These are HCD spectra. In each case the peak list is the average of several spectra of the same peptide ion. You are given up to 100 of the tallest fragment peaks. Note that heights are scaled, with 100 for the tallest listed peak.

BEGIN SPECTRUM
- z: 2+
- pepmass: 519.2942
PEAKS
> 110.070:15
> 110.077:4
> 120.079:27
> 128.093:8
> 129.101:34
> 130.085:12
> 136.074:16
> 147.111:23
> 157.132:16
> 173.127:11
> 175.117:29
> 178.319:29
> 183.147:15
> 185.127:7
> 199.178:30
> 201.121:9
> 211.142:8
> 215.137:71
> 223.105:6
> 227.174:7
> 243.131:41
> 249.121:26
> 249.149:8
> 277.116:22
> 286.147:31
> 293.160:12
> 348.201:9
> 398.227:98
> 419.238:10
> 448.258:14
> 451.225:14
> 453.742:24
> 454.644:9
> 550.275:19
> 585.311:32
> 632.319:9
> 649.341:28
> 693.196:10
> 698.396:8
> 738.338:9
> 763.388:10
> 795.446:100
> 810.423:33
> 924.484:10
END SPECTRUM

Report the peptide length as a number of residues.
9 residues in total.

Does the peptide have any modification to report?
Nope.

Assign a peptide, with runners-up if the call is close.
  IEPLHAMVK: very strong, 99%

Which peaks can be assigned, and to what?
{"immonium H": 110.070, "y1-H2O+": 129.101, "y1-NH3+": 130.085, "y1+": 147.111, "int PL-CO": 183.147, "int PL": 211.142, "a2+": 215.137, "b2+": 243.131, "y5++": 293.160, "int PLH": 348.201, "y7++": 398.227, "int PLHA": 419.238, "y4+": 448.258, "y8-H2O++": 453.742, "int PLHAM": 550.275, "y5+": 585.311, "int PLHAMV": 649.341, "y6+": 698.396, "y7+": 795.446, "y8+": 924.484}

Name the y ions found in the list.
y1, y4, y5, y6, y7 and y8.